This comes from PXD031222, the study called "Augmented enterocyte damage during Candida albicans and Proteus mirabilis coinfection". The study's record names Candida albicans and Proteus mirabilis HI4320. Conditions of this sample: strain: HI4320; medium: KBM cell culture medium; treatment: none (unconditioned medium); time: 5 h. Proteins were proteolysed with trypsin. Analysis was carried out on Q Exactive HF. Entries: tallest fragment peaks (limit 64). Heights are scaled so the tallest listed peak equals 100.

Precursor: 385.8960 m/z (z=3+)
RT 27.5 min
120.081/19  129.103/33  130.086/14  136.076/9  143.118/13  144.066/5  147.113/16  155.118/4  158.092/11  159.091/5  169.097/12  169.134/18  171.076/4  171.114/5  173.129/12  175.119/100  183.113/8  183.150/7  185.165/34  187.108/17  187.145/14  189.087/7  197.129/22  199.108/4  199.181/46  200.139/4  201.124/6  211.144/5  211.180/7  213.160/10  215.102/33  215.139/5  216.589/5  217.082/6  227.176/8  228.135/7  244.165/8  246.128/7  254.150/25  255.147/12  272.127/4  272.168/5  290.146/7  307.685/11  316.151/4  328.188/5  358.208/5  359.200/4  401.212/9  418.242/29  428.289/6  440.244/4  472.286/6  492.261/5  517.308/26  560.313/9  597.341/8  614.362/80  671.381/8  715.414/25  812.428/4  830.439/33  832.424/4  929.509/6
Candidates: {"IIVDTPVKDR": "confident"}
Modifications: none
Formula: C51H90N14O16
Precursor error: +0.2 ppm
Backbone bonds with an ion: 8 of 9
From protein: 2',3'-cyclic-nucleotide 2'-phosphodiesterase/3'-nucleotidase (cpdB, B4F2Y1)
Taxon: Proteus mirabilis
Measured neutral mass: 1154.666 Da
Order taken from the database: none
What each peak is:
175.119: y1 +R
290.146: y2 +D
418.242: y3 +K
517.308: y4 +V
614.362: y5 +P
307.685: y5 2+
715.414: y6 +T
358.208: y6 2+
830.439: y7 +D
929.509: y8 +V
227.176: b2 +II
158.092: y1-NH3
401.212: y3-NH3
597.341: y5-NH3
812.428: y7-H2O
199.181: a2
169.134: internal-PV-CO
171.114: internal-TP-CO
185.165: internal-IV-CO
187.108: internal-VD-CO
189.087: internal-DT-CO
197.129: internal-PV
199.108: internal-TP
213.160: internal-IV
215.102: internal-VD
217.082: internal-DT
316.151: internal-VDT
328.188: internal-IVD